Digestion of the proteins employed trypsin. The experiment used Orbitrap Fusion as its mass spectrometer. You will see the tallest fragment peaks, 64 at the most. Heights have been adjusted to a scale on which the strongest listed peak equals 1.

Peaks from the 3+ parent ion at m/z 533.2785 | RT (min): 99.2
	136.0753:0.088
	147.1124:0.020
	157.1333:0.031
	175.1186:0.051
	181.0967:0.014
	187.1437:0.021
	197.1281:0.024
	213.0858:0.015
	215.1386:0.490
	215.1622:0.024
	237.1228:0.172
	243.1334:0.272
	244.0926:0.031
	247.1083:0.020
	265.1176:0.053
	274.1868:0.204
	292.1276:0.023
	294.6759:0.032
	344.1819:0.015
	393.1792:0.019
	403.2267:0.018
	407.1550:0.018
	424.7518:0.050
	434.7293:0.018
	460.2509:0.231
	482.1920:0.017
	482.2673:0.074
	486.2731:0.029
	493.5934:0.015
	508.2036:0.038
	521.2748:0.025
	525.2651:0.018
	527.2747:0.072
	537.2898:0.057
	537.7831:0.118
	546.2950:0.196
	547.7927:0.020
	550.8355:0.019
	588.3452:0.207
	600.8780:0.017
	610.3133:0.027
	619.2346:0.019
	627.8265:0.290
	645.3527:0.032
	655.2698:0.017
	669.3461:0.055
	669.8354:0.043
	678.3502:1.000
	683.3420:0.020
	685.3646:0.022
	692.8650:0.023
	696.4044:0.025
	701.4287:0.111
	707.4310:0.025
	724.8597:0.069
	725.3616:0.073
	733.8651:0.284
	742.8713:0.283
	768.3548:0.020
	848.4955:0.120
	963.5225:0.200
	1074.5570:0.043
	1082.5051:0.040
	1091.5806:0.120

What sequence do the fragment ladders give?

For precursor m/z 533.2785 and charge 3+: neutral mass 1596.814 Da.

y fragments, read from the C-terminus, starting with one water and one proton (19.018):
y1 175.1186: +156.1008 = R
y2 274.1868: +99.0682 = V
y3 403.2267: +129.0399 = E
y4 460.2509: +57.0242 = G
y5 588.3452: +128.0943 = K
y6 701.4287: +113.0835 = L/I
y7 848.4955: +147.0668 = F
y8 963.5225: +115.0270 = D
y9 1091.5806: +128.0581 = Q
Difference between MH+ and the last y ion: 506.24 = a gap, not read here

From a start of one proton (1.007), the b ions read from the N-terminal end:
b2 243.1334: +242.1261 = possibly E + L/I, or K + N (order not shown)
b3 344.1819: +101.0485 = T

Joining the ladders at b 344.1819 and y 1091.5806: 163.07 = Y

What the steps support is [gap 242.1261]TYQDFLKGEVR; they leave the rest open. I and L are not distinguished.

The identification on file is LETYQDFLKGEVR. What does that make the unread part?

242.1261 = LE (calculated 242.127)
Calculated mass 1596.815 Da; observed 1596.814 Da.

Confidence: 0.99
Marked peaks:
* 175.1186 = y1
* 274.1868 = y2
* 403.2267 = y3
* 460.2509 = y4
* 588.3452 = y5
* 294.6759 = y5^2
* 701.4287 = y6
* 848.4955 = y7
* 424.7518 = y7^2
* 963.5225 = y8
* 482.2673 = y8^2
* 1091.5806 = y9
* 546.2950 = y9^2
* 627.8265 = y10^2
* 678.3502 = y11^2
* 742.8713 = y12^2
* 243.1334 = b2
* 344.1819 = b3
* 1074.5570 = y9-NH3
* 537.2898 = y9-H2O^2
* 537.7831 = y9-NH3^2
* 669.3461 = y11-H2O^2
* 669.8354 = y11-NH3^2
* 733.8651 = y12-H2O^2
* 215.1386 = a2
* 527.2747 = p-H2O^3
* 237.1228 = TY-CO internal
* 244.0926 = QD internal
* 247.1083 = TY-H2O internal
* 265.1176 = TY internal
* 292.1276 = YQ internal
* 393.1792 = TYQ internal
* 407.1550 = YQD internal
* 508.2036 = TYQD internal
* 136.0753 = immonium Y